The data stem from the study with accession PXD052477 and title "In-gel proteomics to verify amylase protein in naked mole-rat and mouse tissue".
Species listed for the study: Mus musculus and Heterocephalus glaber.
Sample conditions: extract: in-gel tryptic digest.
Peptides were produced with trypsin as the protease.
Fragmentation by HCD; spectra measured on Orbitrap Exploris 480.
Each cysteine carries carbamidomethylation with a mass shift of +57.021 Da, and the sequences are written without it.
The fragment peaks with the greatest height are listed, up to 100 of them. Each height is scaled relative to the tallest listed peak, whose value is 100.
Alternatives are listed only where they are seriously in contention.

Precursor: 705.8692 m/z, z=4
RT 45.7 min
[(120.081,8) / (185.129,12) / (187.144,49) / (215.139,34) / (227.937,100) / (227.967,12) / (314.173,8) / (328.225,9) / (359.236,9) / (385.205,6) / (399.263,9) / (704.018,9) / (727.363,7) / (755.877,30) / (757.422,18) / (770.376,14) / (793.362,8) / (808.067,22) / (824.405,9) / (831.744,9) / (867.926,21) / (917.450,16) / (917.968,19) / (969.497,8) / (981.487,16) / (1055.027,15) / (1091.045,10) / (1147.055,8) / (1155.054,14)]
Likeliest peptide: TLLALEAFQVSHPCRQPDTPAELRA (99%)
Mods: only the fixed ones; Precursor mass error: +3.1 ppm; Share of listed intensity explained: 70%; Backbone bonds with an ion: 14 of 24; Precursor neutral mass: 2819.448 Da
Fragment matches:
120.081,imm. F
185.129,int LA
187.144,a2+
215.139,b2+
314.173,int ALE
328.225,b3+
359.236,y3+
399.263,b4+
727.363,y19+++
755.877,y13++
757.422,y7+
770.376,y20+++
808.067,y21+++
824.405,y14++
831.744,y22+++
867.926,y15++
917.450,y16++
917.968,b16-NH3++
969.497,y9+
981.487,y17++
1055.027,y18++
1155.054,y20++